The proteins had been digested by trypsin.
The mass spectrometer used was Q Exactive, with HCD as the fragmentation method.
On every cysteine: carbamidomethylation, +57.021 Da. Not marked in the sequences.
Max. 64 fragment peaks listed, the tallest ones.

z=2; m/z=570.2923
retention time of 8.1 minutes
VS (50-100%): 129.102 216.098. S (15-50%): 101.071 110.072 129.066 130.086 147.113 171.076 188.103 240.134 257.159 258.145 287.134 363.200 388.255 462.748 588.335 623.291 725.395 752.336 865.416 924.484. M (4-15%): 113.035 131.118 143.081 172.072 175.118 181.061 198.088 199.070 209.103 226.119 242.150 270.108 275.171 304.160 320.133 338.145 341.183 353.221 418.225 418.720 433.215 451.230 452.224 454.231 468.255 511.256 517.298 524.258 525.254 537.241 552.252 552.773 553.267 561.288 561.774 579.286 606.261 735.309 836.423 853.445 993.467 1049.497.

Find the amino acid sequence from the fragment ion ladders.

Charge 2+ and m/z 570.2923 put the neutral mass of the precursor at 1138.570 Da.

y series | from C-terminus | start H2O + H+ (19.018):
y1 147.113: +128.095 = K
y2 275.171: +128.058 = Q
y3 388.255: +113.084 = L/I
y4 517.298: +129.043 = E
y5 588.335: +71.037 = A
y6 725.395: +137.060 = H
y7 853.445: +128.050 = Q
y8 924.484: +71.039 = A
Interval from the last y ion to the full peptide (MH+): 215.09 = possibly N + T, or Q + S (order not shown)

Reading the b ions from the N-terminus, with a proton (1.007) as the start:
b2 216.098: +215.091 = possibly N + T, or Q + S (order not shown)
b3 287.134: +71.036 = A
b5 552.252: +265.118 = possibly H + Q (order not shown)
b6 623.291: +71.039 = A
b7 752.336: +129.045 = E
b8 865.416: +113.080 = L/I
b9 993.467: +128.051 = Q
Going from the last b ion to the whole peptide (MH+ minus water): 128.10 = K

From these steps alone: (215.091 Da)AQHAELQK. L = Leu or Ile.

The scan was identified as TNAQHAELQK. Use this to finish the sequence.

TN accounts for the 215.091 gap (calc. 215.091).
The whole peptide comes to 1138.573 Da, against 1138.570 measured.

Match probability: 99%
Ions assigned: 101.071 -> immonium Q | 110.072 -> immonium H | 129.102 -> y1-H2O+ | 130.086 -> y1-NH3+ | 147.113 -> y1+ | 188.103 -> a2+ | 198.088 -> b2-H2O+ | 199.070 -> b2-NH3+ | 209.103 -> int(HA) | 216.098 -> b2+ | 242.150 -> int(LQ) | 257.159 -> y2-H2O+ | 258.145 -> y2-NH3+ | 270.108 -> b3-NH3+ | 275.171 -> y2+ | 287.134 -> b3+ | 320.133 -> int(HAE-H2O) | 338.145 -> int(HAE) | 363.200 -> y6++ | 388.255 -> y3+ | 418.225 -> y7-H2O++ | 418.720 -> y7-NH3++ | 433.215 -> b8++ | 451.230 -> int(HAEL) | 454.231 -> y8-NH3++ | 462.748 -> y8++ | 511.256 -> y9-NH3++ | 517.298 -> y4+ | 524.258 -> a5+ | 552.252 -> b5+ | 561.288 -> parent-H2O++ | 561.774 -> parent-NH3++ | 588.335 -> y5+ | 606.261 -> b6-NH3+ | 623.291 -> b6+ | 725.395 -> y6+ | 735.309 -> b7-NH3+ | 752.336 -> b7+ | 836.423 -> y7-NH3+ | 853.445 -> y7+ | 865.416 -> b8+ | 924.484 -> y8+ | 993.467 -> b9+